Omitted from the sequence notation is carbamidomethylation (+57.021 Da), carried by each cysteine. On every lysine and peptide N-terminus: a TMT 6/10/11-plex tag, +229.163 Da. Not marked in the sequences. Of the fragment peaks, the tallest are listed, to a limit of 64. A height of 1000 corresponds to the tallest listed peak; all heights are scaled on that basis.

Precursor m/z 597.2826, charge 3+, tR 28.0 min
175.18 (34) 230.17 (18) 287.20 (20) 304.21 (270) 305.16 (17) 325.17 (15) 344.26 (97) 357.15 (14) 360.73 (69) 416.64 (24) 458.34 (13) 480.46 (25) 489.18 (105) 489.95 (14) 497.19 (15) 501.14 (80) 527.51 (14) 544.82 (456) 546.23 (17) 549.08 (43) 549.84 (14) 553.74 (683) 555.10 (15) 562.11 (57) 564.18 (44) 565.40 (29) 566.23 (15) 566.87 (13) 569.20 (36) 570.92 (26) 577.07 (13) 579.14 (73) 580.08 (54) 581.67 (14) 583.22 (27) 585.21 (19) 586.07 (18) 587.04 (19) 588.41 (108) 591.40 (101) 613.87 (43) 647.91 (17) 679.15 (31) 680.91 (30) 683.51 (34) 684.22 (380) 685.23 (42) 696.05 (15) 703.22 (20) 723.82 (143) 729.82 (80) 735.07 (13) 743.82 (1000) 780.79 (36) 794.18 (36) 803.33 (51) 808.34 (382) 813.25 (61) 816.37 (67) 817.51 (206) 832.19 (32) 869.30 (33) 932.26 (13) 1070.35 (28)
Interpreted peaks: b10^2 743.82, y8^2 553.74, y8-18^2 544.82, b11^2 808.34, b4 684.22, y2 304.21, y11^2 723.82, y7^2 489.18, precursor-18^3 591.40, b1 344.26, y5^2 360.73, b5 813.25, y4 564.18, b8^2 613.87, b4 iso1 685.23, b3 569.20, y1 175.18, b7 1070.35
Call: NPQDEQERMEER - high, 99%
Mods: only the fixed ones | Calculated monoisotopic mass: 1788.8264 Da | Mass error: -0.2 ppm | Intensity explained: 72% | Protein match: Isoform 3 of Ankyrin-2 (Ank2, Q8C8R3-3) | Organism: Mus musculus | Measured neutral mass: 1788.826 Da | Order not shown by the fragments: P2-Q3, Q6-E7, M9-E10

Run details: Sample species: Mus musculus. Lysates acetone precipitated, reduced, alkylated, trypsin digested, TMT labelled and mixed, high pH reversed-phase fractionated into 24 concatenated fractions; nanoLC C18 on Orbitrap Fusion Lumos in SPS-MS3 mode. Digest: trypsin. The spectra were recorded with CID fragmentation. MS2 resolution: low (0.5 m/z tolerance).